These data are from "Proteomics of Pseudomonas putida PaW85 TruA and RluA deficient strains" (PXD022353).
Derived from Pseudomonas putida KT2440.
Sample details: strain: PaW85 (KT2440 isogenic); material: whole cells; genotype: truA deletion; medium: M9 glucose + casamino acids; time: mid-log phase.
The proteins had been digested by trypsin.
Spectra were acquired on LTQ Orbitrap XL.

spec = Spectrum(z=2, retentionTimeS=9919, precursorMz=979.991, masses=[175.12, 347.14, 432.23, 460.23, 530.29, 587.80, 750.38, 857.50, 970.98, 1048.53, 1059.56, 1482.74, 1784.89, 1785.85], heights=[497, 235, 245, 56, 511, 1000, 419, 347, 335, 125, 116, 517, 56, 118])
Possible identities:
- MSAGIPLDDSDRAGWLVR, highly likely
Modified residues: none | Molecular formula: C84H135N25O27S | Monoisotopic mass: 1957.9680 Da | Bond coverage: 6 of 17 | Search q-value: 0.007 | From protein: Gluconokinase (gnuK, Q88HE4)
Peak labels: y1+ +R (175.12); y7+ (857.50); y9+ +SD (1059.56); y9++ (530.29); y10++ +D (587.80); y13++ +PLD (750.38); b4+ (347.14); b5+ +I (460.23); y13-NH3+ (1482.74); a5+ (432.23); p-H2O++ (970.98)